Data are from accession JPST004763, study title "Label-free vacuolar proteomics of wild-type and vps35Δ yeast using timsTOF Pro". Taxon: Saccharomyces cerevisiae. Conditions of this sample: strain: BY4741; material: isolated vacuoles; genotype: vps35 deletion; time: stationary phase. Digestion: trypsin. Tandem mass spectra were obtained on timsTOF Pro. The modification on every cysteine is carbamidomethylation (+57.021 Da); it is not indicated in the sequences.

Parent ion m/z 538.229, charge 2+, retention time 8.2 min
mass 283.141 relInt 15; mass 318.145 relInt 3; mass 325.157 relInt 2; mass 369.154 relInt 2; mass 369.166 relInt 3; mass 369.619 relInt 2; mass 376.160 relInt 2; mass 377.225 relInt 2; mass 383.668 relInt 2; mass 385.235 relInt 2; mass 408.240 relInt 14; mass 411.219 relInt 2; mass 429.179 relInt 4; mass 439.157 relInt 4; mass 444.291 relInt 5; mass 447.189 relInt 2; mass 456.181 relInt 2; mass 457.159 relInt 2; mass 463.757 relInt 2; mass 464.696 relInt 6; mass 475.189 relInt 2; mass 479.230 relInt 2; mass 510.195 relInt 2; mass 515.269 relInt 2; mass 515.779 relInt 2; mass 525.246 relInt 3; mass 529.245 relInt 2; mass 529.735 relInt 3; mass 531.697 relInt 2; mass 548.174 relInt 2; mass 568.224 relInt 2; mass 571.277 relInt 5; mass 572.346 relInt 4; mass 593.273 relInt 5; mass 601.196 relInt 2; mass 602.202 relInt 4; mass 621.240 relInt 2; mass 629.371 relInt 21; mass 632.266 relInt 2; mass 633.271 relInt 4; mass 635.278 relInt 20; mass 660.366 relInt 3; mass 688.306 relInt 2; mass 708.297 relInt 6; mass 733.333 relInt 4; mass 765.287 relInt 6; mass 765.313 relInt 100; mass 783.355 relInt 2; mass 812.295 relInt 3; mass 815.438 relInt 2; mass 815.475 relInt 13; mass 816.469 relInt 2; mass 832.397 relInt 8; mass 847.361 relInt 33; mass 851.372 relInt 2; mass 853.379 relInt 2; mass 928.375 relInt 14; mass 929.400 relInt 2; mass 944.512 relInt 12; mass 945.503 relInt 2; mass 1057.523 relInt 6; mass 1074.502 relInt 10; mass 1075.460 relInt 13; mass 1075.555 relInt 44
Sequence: FYGDNCTAK (prob. 99%)
Monoisotopic mass: 1074.4440 Da | Share of listed intensity explained: 33% | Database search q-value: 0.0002 | Observed mass: 1074.443 Da | Stretches of unproven order: C6-K9
Annotated peaks: a2 at 283.141 | y8-NH3²⁺ at 456.181 | y8²⁺ at 464.696 | y4 at 479.230 | y5 at 593.273 | y6 at 708.297 | y7 at 765.313 | y8 at 928.375